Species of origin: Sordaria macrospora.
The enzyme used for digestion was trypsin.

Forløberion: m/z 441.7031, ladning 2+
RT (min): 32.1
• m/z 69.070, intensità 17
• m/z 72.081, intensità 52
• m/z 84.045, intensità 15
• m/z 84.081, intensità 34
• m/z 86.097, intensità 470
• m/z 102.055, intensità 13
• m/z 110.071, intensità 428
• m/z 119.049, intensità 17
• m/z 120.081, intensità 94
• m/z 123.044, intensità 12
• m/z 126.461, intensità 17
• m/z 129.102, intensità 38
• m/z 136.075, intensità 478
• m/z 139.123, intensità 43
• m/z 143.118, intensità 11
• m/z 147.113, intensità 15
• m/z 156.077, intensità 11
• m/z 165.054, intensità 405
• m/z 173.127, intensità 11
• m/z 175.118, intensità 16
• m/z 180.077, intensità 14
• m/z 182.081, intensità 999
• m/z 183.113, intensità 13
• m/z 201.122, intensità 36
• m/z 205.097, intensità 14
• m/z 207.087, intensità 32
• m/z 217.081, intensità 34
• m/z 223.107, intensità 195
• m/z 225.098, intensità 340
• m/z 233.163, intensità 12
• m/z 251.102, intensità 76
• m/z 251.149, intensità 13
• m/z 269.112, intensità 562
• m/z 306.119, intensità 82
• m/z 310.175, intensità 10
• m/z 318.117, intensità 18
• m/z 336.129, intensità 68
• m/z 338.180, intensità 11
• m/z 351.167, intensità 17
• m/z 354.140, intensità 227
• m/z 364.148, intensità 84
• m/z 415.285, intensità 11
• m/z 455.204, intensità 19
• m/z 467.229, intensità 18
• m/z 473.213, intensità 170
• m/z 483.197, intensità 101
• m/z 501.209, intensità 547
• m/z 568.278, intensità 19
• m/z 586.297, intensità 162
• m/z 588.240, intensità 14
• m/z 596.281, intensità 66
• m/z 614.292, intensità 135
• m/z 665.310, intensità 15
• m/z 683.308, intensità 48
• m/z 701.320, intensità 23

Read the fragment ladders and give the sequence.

Charge 2+ and m/z 441.7031 put the neutral mass of the precursor at 881.392 Da.

b series read N-terminus first; origin at a proton (1.007):
b2 225.098: +224.091 = a gap consistent with H + S
b3 354.140: +129.042 = E
b4 501.209: +147.069 = F
b5 614.292: +113.083 = L/I
b6 701.320: +87.028 = S
Final b -> MH+ less water: 163.07 = Y

Sequence with mass gaps: [224.091]EFLSY. I and L are not distinguished.

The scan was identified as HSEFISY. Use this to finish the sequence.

Gap 224.091 -> HS (224.091)
Peptide mass: 881.392 Da (calculated).

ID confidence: high
Annotation: immonium E-H2O 84.05, immonium L/I 86.10, immonium E 102.06, immonium H 110.07, immonium F 120.08, immonium Y 136.08, IS-CO internal 173.13, y1 182.08, IS-H2O internal 183.11, IS internal 201.12, b2-H2O 207.09, SE internal 217.08, b2 225.10, y2-H2O 251.10, y2 269.11, b3-H2O 336.13, b6 2+ 351.17, b3 354.14, SEF internal 364.15, a4 473.21, b4-H2O 483.20, b4 501.21, a5 586.30, b5-H2O 596.28, b5 614.29, b6-H2O 683.31, b6 701.32